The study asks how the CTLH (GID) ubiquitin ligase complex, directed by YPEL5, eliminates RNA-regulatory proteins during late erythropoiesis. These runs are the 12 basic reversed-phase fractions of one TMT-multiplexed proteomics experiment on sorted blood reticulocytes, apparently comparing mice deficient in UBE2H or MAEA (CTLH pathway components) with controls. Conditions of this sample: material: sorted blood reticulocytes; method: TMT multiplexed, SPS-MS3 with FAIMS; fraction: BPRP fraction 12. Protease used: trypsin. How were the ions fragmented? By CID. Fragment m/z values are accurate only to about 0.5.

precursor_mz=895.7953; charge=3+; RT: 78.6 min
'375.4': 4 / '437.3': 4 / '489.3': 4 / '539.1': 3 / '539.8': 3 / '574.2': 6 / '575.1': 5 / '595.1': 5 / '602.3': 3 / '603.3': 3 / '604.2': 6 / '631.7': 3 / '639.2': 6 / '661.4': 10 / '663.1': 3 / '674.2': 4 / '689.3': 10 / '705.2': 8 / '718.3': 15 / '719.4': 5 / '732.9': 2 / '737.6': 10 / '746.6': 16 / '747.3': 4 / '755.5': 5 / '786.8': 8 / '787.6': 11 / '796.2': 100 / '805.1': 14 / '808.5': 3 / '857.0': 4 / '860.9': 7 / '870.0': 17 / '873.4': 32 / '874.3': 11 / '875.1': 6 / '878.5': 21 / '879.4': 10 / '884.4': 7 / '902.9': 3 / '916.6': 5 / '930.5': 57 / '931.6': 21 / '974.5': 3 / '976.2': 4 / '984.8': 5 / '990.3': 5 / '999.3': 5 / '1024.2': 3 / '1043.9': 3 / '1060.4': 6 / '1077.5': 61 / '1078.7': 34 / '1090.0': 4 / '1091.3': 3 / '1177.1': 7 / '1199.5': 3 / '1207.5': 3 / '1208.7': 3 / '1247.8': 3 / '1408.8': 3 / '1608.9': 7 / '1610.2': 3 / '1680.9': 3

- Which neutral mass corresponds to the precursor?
  Subtract 1.00728 from the m/z and multiply the result by 3: 2684.364 Da.

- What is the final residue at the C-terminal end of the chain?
  Arginine (R)

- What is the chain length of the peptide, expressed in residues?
  Its length is 25 residues.

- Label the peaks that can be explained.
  {"y(8)^2+": 437.3, "y(4)": 489.3, "b(4)": 574.2, "y(5)": 602.3, "a(5)": 603.3, "y(12)^2+": 639.2, "b(12)^2+": 661.4, "y(6)": 689.3, "b(13)^2+": 705.2, "b(6)": 718.3, "b(6) iso1": 719.4, "b(14)-H2O^2+": 746.6, "b(14)^2+": 755.5, "b(15)-H2O^2+": 796.2, "b(15)^2+": 805.1, "y(16)^2+": 857.0, "y(8)": 873.4, "y(8) iso1": 874.3, "b(16)^2+": 878.5, "b(8)": 916.6, "y(9)": 930.5, "y(9) iso1": 931.6, "y(10)": 1077.5, "b(21)-H2O^2+": 1090.0, "b(23)^2+": 1199.5, "b(11)": 1207.5, "b(15)": 1608.9}

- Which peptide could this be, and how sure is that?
  * (+229.16)-SSGLGSPTGSFNSTVFGPSSLNSLR, probability 99%

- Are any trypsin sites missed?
  Zero.

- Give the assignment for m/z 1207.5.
  Ion b(11) is the peak at m/z 1207.5: the first 11 residues (SSGLGSPTGSF), charge 1+.

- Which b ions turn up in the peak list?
  b4, b6, b8, b11, b12, b13, b14, b15, b16 and b23.

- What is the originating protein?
  Forkhead box protein O3 (Foxo3, Q9WVH4, Mus musculus), residues 419 to 443.